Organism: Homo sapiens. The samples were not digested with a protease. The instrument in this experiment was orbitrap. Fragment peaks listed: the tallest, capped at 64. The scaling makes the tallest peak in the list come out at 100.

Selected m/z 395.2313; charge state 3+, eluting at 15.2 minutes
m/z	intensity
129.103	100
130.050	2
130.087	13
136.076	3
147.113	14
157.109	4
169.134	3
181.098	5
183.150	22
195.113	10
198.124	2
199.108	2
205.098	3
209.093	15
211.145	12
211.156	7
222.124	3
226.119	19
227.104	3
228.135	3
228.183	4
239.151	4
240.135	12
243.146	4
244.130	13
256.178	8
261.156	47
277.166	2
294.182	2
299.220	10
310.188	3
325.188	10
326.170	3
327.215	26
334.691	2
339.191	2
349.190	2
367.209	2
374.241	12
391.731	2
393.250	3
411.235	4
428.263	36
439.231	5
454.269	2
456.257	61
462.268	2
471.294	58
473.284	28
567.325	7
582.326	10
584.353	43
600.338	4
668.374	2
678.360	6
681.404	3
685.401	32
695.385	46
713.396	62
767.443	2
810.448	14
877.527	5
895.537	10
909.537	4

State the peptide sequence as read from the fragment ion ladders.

Converting the precursor at m/z 395.2313 (3+) to neutral mass gives 1182.672 Da.

y ladder, read from the C-terminal end, beginning with water plus a proton (19.018):
y1 147.113: +128.095 = K
y2 261.156: +114.043 = N
y3 374.241: +113.085 = L/I
y4 471.294: +97.053 = P
y5 600.338: +129.044 = E
The whole peptide (MH+) lies 583.34 above the last y ion, matching residues not identified by this step

b series read N-terminus first; origin at a proton (1.007):
b2 256.178: +255.171 = tentatively R + V, order unknown
b3 327.215: +71.037 = A
b4 456.257: +129.042 = E
b5 584.353: +128.096 = K
b6 713.396: +129.043 = E
b7 810.448: +97.052 = P
Spacing between the final b ion and MH+ minus water: 355.22 = residues not identified by this step

Together the steps give (255.171 Da)AEKEPLNK, with each open stretch written as its mass. Read L as L or I.

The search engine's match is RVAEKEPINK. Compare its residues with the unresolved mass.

255.171: RV, 255.170 by calculation
Calculated mass 1182.672 Da; observed 1182.672 Da.

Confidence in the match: near certain, 99%
Peak assignments: y1-H2O = 129.103, y1-NH3 = 130.087, y1 = 147.113, int(PI-CO) = 183.150, int(EP-CO) = 199.108, int(EP-H2O) = 209.093, int(PI) = 211.145, int(EP) = 227.104, int(IN) = 228.135, a2 = 228.183, b2-NH3 = 239.151, y2-H2O = 243.146, y2-NH3 = 244.130, b2 = 256.178, y2 = 261.156, a3 = 299.220, b3-NH3 = 310.188, int(PIN) = 325.188, b3 = 327.215, y3 = 374.241, a4 = 428.263, b4-NH3 = 439.231, y4-NH3 = 454.269, b4 = 456.257, b8++ = 462.268, y4 = 471.294, b5-NH3 = 567.325, y5-H2O = 582.326, b5 = 584.353, y5 = 600.338, a6 = 685.401, b6-H2O = 695.385, b6 = 713.396, b7 = 810.448